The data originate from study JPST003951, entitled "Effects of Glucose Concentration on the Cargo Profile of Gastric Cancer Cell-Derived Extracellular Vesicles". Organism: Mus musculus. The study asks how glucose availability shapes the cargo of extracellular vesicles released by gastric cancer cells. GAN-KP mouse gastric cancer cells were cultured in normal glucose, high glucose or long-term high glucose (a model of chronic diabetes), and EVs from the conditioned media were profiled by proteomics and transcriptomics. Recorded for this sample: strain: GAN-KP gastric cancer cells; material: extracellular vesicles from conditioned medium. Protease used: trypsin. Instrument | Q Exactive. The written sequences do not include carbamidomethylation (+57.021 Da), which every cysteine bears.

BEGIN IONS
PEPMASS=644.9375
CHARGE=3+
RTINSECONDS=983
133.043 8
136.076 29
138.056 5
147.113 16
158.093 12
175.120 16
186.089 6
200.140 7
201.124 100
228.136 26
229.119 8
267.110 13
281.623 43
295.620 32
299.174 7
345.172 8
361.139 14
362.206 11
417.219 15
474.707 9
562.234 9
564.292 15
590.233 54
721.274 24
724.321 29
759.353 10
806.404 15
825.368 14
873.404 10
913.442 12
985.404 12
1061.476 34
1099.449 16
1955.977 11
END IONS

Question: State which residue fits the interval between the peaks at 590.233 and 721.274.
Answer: The match is methionine (M): gap 131.041, residue mass 131.040.

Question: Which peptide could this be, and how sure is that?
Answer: HEEGHMLNCTCFGQGR
Confidence in the match: confident, 99%

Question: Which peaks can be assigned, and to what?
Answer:
ion	m/z
Imm-C(cam)	133.04
y1-NH3	158.09
y1	175.12
internal GQ	186.09
internal LN-CO	200.14
internal LN	228.14
b2	267.11
b5(2+)	295.62
b6(2+)	361.14
y4	417.22
b8(2+)	474.71
a5	562.23
y5	564.29
b5	590.23
b6	721.27
y6	724.32
y7	825.37
y8	985.40
y9	1099.45

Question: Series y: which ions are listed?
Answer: y1, y4, y5, y6, y7, y8 and y9.